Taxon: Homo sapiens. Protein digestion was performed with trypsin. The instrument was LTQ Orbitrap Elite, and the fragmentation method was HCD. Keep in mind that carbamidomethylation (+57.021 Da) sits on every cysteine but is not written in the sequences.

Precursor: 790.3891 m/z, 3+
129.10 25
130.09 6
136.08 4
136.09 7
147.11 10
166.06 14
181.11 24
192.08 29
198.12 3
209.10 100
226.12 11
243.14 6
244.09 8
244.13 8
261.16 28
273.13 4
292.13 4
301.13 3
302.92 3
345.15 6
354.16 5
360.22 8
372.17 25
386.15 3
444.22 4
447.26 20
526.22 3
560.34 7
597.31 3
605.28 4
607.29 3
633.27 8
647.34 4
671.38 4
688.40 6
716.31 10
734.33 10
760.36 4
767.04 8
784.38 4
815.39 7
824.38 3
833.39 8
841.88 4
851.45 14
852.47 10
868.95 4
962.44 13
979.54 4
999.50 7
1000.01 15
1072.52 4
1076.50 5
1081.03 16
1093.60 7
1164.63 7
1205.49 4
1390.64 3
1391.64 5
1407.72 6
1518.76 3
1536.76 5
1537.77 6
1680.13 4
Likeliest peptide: AHYGGFTVQ[+0.9840]NEANKYQISVNK - probable, 95%; or AHYGGFTVQN[+0.9840]EANKYQISVNK - outside chance, 5%
Too few site-determining ions to place the modification firmly.
Mods: deamidation on Q9
Calculated monoisotopic mass: 2368.1448 Da
Explained intensity: 75%
Observed mass: 2368.145 Da
Peak assignments under the best match: y1-18 at 129.10, y1-17 at 130.09, immonium Y at 136.08, y1 at 147.11, a2 at 181.11, b2 at 209.10, y2-18 at 243.14, internal Q[+0.9840]N at 244.09, y2-17 at 244.13, y2 at 261.16, internal YQ at 292.13, b3-18 at 354.16, y3 at 360.22, b3 at 372.17, y4 at 447.26, y5 at 560.34, a6 at 605.28, b6 at 633.27, y11(2+) at 647.34, y6-17 at 671.38, y6 at 688.40, b7-18 at 716.31, b7 at 734.33, precursor-18(3+) at 784.38, b8-18 at 815.39, b8 at 833.39, y7 at 851.45, y15(2+) at 868.95, b9 at 962.44, y8 at 979.54, y18(2+) at 999.50, y18(2+) 13C at 1000.01, y19-17(2+) at 1072.52, y19(2+) at 1081.03, y9 at 1093.60, y10 at 1164.63, y12 at 1407.72, y13-18 at 1518.76, y13 at 1536.76